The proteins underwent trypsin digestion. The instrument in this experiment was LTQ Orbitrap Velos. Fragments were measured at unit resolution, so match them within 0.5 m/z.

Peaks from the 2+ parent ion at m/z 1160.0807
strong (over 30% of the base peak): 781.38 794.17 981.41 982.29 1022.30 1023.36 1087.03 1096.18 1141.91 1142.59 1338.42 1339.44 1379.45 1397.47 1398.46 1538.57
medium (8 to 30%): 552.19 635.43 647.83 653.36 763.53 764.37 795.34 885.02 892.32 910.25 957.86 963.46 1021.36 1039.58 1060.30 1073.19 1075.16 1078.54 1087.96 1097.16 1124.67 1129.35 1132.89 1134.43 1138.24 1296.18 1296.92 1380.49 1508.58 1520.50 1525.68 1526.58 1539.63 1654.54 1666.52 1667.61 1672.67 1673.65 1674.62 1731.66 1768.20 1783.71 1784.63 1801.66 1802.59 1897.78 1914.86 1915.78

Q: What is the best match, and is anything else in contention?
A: GIAYIEFKTEADAEKTFEEK
How sure: 99%

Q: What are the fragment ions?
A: 552.19: y4, 653.36: y5, 781.38: y6, 910.25: y7, 981.41: y8, 1096.18: y9, 1397.47: y12, 1525.68: y13, 763.53: y13^2, 1672.67: y14, 1801.66: y15, 1039.58: y17^2, 1075.16: y18^2, 794.17: b7, 1023.36: b9, 1338.42: b12, 1538.57: b14, 1666.52: b15, 1022.30: b18^2, 1087.03: b19^2, 1508.58: y13-NH3, 1654.54: y14-H2O, 1783.71: y15-H2O, 1134.43: b10-H2O, 1520.50: b14-H2O, 892.32: y7-H2O or y15-H2O^2, 957.86: y16^2 or b17^2, 1897.78: b17-NH3 or y16-NH3, 1914.86: y16 or b17, 795.34: b7 M+1, 982.29: y8 M+1, 1097.16: y9 M+1, 1339.44: b12 M+1, 1398.46: y12 M+1, 1526.58: y13 M+1, 1539.63: b14 M+1, 1667.61: b15 M+1, 1673.65: y14 M+1, 1784.63: y15-H2O M+1, 1802.59: y15 M+1